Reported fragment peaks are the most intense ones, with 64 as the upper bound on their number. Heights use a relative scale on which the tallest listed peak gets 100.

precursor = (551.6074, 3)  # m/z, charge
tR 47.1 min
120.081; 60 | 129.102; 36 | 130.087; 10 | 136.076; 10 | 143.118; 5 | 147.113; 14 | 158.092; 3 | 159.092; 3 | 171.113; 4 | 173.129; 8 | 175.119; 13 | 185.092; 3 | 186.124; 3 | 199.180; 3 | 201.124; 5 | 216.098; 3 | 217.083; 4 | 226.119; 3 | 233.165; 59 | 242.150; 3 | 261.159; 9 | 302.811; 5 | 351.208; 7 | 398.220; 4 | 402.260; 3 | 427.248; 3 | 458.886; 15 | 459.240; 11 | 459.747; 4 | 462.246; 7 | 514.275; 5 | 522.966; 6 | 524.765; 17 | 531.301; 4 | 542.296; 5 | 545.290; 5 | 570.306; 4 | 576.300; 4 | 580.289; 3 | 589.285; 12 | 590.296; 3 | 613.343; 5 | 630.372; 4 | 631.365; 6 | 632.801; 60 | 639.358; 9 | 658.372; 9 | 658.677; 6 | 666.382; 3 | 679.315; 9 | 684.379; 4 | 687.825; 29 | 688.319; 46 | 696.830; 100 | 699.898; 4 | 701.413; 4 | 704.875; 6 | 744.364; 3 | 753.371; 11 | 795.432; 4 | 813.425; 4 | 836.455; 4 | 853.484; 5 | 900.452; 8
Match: FIQSEMSEAVERAR (high, 99%)
Error: +0.9 ppm | Bonds covered: 11 of 13 | From protein: Protein PRRC2B (Prrc2b, Q7TPM1) | Species: Mus musculus | Observed mass: 1651.800 Da
Peak labels:
imm. F	120.081
internal AV-CO	143.118
y1-NH3	158.092
internal AV	171.113
y1	175.119
internal QS	216.098
internal SE	217.083
a2	233.165
internal IQ	242.150
b2	261.159
y6²⁺	351.208
y3	402.260
y8²⁺	459.240
y4-NH3	514.275
y9²⁺	524.765
y4	531.301
y10-H2O²⁺	580.289
y10²⁺	589.285
y5-NH3	613.343
y5	630.372
y11²⁺	632.801
y6-NH3	684.379
y12-H2O²⁺	687.825
y12-NH3²⁺	688.319
y12²⁺	696.830
y6	701.413
y13-H2O²⁺	744.364
y13²⁺	753.371
y7-NH3	813.425
y8-NH3	900.452

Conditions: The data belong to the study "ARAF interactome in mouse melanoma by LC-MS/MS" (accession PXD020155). The sample under study is from Mus musculus. Experimental condition: strain: NRAS-mutated mouse melanoma cells; material: cultured melanoma cells; medium: HAM F-12 with 10% fetal bovine serum; extract: anti-ARAF immunoprecipitation, on-bead tryptic digest. Enzymatic digestion was performed using trypsin. Instrument: Q Exactive HF-X, HCD.